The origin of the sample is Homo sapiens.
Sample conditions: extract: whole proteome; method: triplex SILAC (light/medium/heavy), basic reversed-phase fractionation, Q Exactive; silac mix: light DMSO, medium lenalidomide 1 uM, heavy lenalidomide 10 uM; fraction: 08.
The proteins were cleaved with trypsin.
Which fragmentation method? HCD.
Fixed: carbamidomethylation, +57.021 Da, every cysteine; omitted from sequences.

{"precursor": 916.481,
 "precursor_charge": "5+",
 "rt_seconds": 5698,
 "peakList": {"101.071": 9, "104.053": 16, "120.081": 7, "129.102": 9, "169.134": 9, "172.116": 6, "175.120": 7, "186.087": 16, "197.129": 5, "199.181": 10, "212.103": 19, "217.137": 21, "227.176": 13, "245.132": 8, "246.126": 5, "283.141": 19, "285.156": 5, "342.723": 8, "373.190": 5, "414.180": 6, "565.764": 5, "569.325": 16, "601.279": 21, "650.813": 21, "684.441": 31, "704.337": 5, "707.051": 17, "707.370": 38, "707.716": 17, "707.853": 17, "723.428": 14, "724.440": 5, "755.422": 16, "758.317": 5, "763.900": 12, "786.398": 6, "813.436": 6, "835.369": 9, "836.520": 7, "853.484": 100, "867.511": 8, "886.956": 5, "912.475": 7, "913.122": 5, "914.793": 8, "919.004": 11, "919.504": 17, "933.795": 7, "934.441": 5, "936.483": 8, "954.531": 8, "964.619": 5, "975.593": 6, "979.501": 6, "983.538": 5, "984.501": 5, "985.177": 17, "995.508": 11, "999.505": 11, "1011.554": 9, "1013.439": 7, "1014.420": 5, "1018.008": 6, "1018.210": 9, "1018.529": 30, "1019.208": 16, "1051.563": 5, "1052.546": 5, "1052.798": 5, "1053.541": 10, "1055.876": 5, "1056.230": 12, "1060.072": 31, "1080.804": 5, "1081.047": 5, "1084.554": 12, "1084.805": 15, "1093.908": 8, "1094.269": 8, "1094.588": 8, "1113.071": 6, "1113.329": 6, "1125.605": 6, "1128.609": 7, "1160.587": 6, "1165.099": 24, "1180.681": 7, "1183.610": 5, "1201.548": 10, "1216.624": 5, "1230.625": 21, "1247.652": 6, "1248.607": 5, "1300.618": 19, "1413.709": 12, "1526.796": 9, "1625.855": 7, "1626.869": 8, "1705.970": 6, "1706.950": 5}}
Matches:
#1 MLQEDELRDAVLLVFANKQDMPNAMPVSELTDKLGLQHLR: 99%
Chemical formula: C199H329N55O62S3; Calculated mass: 4577.3444 Da; Protein: ADP-ribosylation factor 5 (ARF5, P84085); Position in protein: 110-149; Precursor neutral mass: 4577.369 Da
Marked peaks:
- imm Q, 101.071
- imm M, 104.053
- imm F, 120.081
- internal PV-CO, 169.134
- y(1), 175.120
- internal AN, 186.087
- internal PV, 197.129
- internal LL-CO, 199.181
- internal PN, 212.103
- a(2), 217.137
- internal LL, 227.176
- b(2), 245.132
- internal PNA, 283.141
- b(3), 373.190
- internal MPNA, 414.180
- b(9)^2, 565.764
- y(15)^3, 569.325
- b(10)^2, 601.279
- b(11)^2, 650.813
- y(19)^3, 707.051
- b(12)^2, 707.370
- y(6), 723.428
- y(13)^2, 755.422
- b(13)^2, 763.900
- b(14)^2, 813.436
- y(7), 836.520
- y(15)^2, 853.484
- b(15)^2, 886.956
- y(24)^3, 912.475
- b(24)^3, 914.793
- y(16)^2, 919.004
- y(16)^2 isotope, 919.504
- y(17)^2, 954.531
- y(8), 964.619
- b(17)^2, 979.501
- y(26)^3, 985.177
- y(18)^2, 1011.554
- y(27)^3, 1018.210
- y(19)-NH3^2, 1051.563
- y(28)^3, 1055.876
- y(19)^2, 1060.072
- y(20)^2, 1125.605
- b(20)^2, 1165.099
- y(10), 1180.681
- b(10), 1201.548
- b(21)^2, 1230.625
- b(11), 1300.618
- b(12), 1413.709
- b(13), 1526.796
- b(14), 1625.855
- b(14) isotope, 1626.869
- y(15), 1705.970